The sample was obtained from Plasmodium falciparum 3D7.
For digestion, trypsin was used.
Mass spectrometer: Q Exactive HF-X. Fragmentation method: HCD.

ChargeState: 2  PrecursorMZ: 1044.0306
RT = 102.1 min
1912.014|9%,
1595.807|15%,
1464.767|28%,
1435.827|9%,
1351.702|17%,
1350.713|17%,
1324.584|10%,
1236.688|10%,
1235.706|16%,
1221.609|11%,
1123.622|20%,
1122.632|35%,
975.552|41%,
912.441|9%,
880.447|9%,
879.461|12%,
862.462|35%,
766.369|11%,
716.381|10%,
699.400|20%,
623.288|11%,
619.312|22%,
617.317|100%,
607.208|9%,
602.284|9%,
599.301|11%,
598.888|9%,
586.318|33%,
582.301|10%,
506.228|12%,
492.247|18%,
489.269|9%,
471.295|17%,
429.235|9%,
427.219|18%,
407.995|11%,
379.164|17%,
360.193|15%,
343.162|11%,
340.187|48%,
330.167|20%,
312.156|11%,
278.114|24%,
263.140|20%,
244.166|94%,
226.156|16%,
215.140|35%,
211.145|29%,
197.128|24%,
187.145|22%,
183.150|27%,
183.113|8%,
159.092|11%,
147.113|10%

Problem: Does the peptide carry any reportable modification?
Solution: Negative.

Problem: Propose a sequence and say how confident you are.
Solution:
#1 ITYNMNDLFLYIDNIPK (99%)

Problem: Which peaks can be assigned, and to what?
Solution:
- y1, 147.113
- IP-CO internal, 183.150
- a2, 187.145
- b2-H2O, 197.128
- IP internal, 211.145
- b2, 215.140
- y2-H2O, 226.156
- y2, 244.166
- YN internal, 278.114
- NDL internal, 343.162
- b3-H2O, 360.193
- TYN internal, 379.164
- y4, 471.295
- DLFL internal, 489.269
- b4, 492.247
- YIDN internal, 506.228
- y5, 586.318
- b5, 623.288
- y6, 699.400
- y7, 862.462
- y8, 975.552
- y9, 1122.632
- y10, 1235.706
- y12, 1464.767
- y13, 1595.807

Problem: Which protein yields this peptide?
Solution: Enhancer of rudimentary homolog (PF3D7_1037700, Q8IJ30), residues 54 to 70.

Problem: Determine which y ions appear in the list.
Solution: y1, y2, y4, y5, y6, y7, y8, y9, y10, y12 and y13.

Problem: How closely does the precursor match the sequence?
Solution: The error is +1.0 ppm, given a calculated m/z of 1044.0295.